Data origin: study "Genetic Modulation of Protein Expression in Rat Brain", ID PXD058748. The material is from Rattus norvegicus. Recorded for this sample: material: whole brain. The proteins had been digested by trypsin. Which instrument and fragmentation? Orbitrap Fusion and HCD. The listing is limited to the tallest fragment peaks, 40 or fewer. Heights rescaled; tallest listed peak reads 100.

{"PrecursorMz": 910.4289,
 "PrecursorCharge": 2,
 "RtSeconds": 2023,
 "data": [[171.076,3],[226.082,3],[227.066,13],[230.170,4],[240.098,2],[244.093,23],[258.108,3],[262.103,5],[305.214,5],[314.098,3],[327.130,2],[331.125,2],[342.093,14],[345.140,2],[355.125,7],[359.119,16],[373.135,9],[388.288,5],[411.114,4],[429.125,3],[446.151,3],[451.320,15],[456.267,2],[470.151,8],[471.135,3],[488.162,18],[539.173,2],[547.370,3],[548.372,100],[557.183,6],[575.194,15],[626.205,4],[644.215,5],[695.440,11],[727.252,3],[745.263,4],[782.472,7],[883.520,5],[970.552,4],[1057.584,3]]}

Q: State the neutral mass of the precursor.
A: 1818.843 Da [(m/z − 1.00728) × 2].

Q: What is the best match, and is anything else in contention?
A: (ac)-SDQDSSTSSTSFPK(tmtpro)
Probability: 99%

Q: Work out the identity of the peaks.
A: 548.372 is y2, 244.093 is int DQ, 488.162 is b4, 359.119 is int DQD, 575.194 is b5, 451.320 is y1, 227.066 is b2-H2O, 695.440 is y3, 373.135 is b3, 470.151 is b4-H2O, 782.472 is y4, 355.125 is b3-H2O, 557.183 is b5-H2O, 644.215 is b6-H2O, 883.520 is y5, 305.214 is tag ion, 970.552 is y6, 745.263 is b7-H2O, 471.135 is b4-NH3, 1057.584 is y7, 446.151 is int DQDS, 331.125 is int QDS, 345.140 is a3

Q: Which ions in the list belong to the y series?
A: y1, y2, y3, y4, y5, y6 and y7.

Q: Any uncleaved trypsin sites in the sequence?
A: No, none.

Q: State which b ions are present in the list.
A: b3, b4 and b5.

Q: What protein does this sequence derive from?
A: ATP-dependent 6-phosphofructokinase, platelet type (Pfkp, P47860), residues 2 to 15.